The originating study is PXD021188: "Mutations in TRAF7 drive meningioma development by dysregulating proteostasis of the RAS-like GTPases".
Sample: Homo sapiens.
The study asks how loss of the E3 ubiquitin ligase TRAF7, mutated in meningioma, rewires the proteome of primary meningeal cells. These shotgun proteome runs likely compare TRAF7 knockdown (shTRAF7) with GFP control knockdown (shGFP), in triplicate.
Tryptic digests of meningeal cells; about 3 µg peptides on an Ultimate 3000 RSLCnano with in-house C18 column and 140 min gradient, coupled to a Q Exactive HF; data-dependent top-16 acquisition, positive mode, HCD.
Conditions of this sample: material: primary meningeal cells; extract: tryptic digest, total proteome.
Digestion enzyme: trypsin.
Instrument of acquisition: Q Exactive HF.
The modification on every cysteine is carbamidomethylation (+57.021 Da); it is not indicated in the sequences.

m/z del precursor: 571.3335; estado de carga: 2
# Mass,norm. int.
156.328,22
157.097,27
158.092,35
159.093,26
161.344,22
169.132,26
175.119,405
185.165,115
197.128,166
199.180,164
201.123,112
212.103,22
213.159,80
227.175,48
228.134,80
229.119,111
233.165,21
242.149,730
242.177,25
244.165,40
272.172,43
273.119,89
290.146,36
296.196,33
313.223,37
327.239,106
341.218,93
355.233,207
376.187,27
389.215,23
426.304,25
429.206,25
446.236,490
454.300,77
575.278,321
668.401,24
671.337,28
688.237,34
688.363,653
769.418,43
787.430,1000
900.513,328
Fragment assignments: 175.119 (y(1)), 290.146 (y(2)), 389.215 (y(3)), 446.236 (y(4)), 575.278 (y(5)), 688.363 (y(6)), 787.430 (y(7)), 900.513 (y(8)), 242.149 (b(3)), 355.233 (b(4)), 454.300 (b(5)), 158.092 (y(1)-NH3), 273.119 (y(2)-NH3), 429.206 (y(4)-NH3), 671.337 (y(6)-NH3), 769.418 (y(7)-H2O), 327.239 (a(4)), 426.304 (a(5)), 157.097 (internal GV), 185.165 (internal IV-CO), 199.180 (internal LI-CO), 213.159 (internal IV), 227.175 (internal LI)
Candidate: GALIVLEGVDR (prob. 99%)
PTMs: none | Precursor mass error: +1.9 ppm | Bond coverage: 8 of 10 | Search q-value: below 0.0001 | Protein: Thymidylate kinase (DTYMK, P23919) | Protein positions: 6-16